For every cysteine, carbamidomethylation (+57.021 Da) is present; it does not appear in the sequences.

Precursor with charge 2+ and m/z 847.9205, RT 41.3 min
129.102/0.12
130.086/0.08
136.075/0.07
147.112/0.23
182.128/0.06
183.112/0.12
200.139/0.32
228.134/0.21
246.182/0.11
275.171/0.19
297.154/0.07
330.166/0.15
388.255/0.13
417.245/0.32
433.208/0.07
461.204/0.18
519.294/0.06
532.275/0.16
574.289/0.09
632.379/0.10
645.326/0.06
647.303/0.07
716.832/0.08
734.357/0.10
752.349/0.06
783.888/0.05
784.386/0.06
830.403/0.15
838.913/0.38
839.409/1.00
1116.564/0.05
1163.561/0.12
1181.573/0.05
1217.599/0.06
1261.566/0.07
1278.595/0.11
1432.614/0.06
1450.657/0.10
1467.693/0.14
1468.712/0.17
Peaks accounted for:
| m/z | ion |
|---|---|
| 147.112 | y(1) +K |
| 246.182 | y(2) +V |
| 417.245 | y(4) +GN |
| 532.275 | y(5) +N[Deamidated] |
| 647.303 | y(6) +D |
| 1116.564 | y(10) |
| 1217.599 | y(11) +T |
| 1467.693 | y(13) +SY |
| 734.357 | y(13)²⁺ |
| 783.888 | y(14)²⁺ +V |
| 228.134 | b(2) +QV |
| 1163.561 | b(10) |
| 1278.595 | b(11) +N[Deamidated] |
| 129.102 | y(1)-H2O |
| 130.086 | y(1)-NH3 |
| 1450.657 | y(13)-NH3 |
| 297.154 | b(3)-H2O |
| 461.204 | b(4)-NH3 |
| 1261.566 | b(11)-NH3 |
| 1432.614 | b(13)-NH3 |
| 716.832 | b(13)-NH3²⁺ |
| 200.139 | a(2) |
| 838.913 | prec-H2O²⁺ |
| 839.409 | prec-NH3²⁺ |
| 136.075 | immonium Y |
| 784.386 | y(14)²⁺ isotope |
Peptide candidates:
* QVSYTVVRDDN[Deamidated]GNVK	99%
Mods: deamidation on N11
Elemental formula: C71H115N21O27
Calculated monoisotopic mass: 1693.8271 Da
Mass error: -0.4 ppm
Cleavages seen: 9 of 14
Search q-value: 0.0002
Protein match: Uncharacterized protein (AXG93_1409s1230, A0A176WKT2)
Residues: 161-175
Protein's organism: Marchantia polymorpha
Neutral mass: 1693.826 Da
Order taken from the database: S3-Y4, V6-D9, G12-N13

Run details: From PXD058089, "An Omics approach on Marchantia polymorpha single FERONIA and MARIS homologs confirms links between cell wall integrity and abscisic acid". Source species: Marchantia polymorpha. Recorded for this sample: run type: fraction series; material: thallus with rhizoids; pooled conditions: Tak-1, Tak-2, Mpfer-1, Mpmri-1; extract: strong cation exchange fractionation; fraction: SCX fraction 5. Proteins were digested with trypsin. Spectra were acquired by HCD fragmentation; the instrument was Q Exactive Plus.